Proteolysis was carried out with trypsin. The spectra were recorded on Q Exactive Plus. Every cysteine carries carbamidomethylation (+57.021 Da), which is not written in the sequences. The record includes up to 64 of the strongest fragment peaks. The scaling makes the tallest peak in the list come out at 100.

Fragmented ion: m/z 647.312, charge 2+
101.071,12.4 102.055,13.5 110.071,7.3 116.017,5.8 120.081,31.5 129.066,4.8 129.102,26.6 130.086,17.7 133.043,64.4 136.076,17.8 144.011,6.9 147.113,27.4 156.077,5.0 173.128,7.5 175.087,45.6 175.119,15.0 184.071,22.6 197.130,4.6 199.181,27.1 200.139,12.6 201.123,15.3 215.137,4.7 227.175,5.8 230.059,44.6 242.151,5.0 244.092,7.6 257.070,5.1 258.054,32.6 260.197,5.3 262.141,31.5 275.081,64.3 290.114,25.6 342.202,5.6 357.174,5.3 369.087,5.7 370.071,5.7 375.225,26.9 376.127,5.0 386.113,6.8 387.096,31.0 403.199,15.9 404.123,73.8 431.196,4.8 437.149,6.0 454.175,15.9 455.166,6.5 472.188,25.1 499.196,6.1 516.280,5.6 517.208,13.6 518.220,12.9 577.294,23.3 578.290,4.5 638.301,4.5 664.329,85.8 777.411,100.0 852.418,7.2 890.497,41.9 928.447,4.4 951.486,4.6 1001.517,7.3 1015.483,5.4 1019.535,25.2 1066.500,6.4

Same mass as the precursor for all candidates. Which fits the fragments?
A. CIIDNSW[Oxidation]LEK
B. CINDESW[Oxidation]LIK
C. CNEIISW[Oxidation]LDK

C, CNEIISW[Oxidation]LDK. Matching b and y ions: 1 for A, 2 for B and 11 for C.

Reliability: 90%
Assignments: y6 777.41; y5 664.33; b3 404.12; a1 133.04; b2 275.08; y7 890.50; b2-NH3 258.05; y2 262.14; b3-NH3 387.10; y1 147.11; II-CO internal 199.18; y3 375.23; y1-H2O 129.10; SW[Oxidation] internal 290.11; y8 1019.54; y4 577.29; y1-NH3 130.09; ISW[Oxidation] internal 403.20; IS internal 201.12; b4 517.21; immonium E 102.06; SW[Oxidation]LD internal 518.22; NE internal 244.09; IS-CO internal 173.13; y8-H2O 1001.52; b3-H2O 386.11; b4-H2O 499.20; II internal 227.18; IISW[Oxidation] internal 516.28; NEI internal 357.17; b2-H2O 257.07; a3 376.13; p-H2O++ 638.30